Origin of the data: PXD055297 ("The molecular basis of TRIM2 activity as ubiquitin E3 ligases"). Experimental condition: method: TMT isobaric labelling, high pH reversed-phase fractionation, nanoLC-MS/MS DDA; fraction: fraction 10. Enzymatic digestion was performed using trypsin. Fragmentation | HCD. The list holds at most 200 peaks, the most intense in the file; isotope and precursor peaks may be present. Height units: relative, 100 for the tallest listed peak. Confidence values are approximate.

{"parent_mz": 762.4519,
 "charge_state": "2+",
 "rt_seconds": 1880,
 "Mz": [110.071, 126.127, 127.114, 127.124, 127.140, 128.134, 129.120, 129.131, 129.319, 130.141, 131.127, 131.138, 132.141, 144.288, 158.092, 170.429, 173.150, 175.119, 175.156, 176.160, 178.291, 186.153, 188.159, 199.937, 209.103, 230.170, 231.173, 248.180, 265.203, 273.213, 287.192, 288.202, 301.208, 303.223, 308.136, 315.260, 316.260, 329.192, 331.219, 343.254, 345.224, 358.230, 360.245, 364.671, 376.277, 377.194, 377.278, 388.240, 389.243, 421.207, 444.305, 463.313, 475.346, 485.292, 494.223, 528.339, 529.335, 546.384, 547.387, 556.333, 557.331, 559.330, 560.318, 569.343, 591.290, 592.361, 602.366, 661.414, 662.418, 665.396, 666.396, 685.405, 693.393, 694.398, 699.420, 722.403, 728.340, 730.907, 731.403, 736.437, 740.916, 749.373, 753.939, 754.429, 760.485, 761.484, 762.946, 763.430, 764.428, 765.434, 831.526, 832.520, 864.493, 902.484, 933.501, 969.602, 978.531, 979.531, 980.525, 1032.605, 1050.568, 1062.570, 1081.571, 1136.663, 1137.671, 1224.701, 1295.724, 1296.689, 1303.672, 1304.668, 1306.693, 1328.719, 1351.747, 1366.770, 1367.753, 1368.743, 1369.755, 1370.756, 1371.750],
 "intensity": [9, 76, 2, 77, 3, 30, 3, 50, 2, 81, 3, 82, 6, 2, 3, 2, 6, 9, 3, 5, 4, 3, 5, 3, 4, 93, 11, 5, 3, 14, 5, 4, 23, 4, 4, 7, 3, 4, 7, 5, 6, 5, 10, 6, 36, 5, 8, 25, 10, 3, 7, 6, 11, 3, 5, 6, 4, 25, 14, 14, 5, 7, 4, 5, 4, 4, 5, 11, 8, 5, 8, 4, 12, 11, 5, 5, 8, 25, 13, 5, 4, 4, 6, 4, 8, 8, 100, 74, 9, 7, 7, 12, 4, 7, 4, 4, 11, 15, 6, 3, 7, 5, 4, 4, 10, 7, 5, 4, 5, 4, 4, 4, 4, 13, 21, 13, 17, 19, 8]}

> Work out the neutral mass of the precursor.
1522.889 Da [(m/z − 1.00728) × 2].

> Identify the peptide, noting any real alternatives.
* [+229.1629]-ASPAHAVDAVK[+229.1629] (99%)

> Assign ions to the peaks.
whole tag = 230.170, reporter = 131.138, reporter = 130.141, reporter = 127.124, reporter = 126.127, reporter = 129.131, y1 = 376.277, reporter = 128.134, b2 = 388.240, y3 = 546.384, b1 = 301.208, a1 = 273.213, b4 = 556.333, y3 M+1 = 547.387, b5 = 693.393, y2 = 475.346, b8 = 978.531, whole tag M+1 = 231.173, y4 = 661.414, b2 M+1 = 389.243, a2 = 360.245, Imm-H = 110.071, y4 M+1 = 662.418, y5 = 760.485, y5 M+1 = 761.484, y1 M+1 = 377.278, y6 = 831.526, reporter M+1 = 132.141, p-NH3(2+) = 753.939, a4 = 528.339, int(PAHA) = 377.194, a5 = 665.396, int(PAHAVD) = 591.290, y9 = 1136.663, y9-NH3(2+) = 560.318, b3 = 485.292, reporter = 127.140

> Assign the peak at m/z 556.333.
m/z 556.333 = b4; the first 4 residues (ASPA), charge 1+.

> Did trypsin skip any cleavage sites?
There are none.